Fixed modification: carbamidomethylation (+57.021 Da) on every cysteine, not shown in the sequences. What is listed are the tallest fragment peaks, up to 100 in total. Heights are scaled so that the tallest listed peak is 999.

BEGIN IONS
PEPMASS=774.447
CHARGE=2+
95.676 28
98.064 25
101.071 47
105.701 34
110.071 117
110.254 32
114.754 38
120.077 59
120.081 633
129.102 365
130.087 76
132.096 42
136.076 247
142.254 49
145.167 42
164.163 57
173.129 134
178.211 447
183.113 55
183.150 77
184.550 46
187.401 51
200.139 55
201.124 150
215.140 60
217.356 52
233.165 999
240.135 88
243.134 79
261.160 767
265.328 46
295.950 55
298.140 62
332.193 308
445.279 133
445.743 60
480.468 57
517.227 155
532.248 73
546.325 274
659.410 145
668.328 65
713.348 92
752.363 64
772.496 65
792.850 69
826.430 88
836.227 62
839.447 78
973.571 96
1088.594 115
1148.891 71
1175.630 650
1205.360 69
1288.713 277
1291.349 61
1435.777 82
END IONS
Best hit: no reliable match
Observed mass: 1546.879 Da

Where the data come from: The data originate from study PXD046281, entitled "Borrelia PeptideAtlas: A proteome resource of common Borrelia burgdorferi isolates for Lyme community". Organism(s): Borreliella burgdorferi. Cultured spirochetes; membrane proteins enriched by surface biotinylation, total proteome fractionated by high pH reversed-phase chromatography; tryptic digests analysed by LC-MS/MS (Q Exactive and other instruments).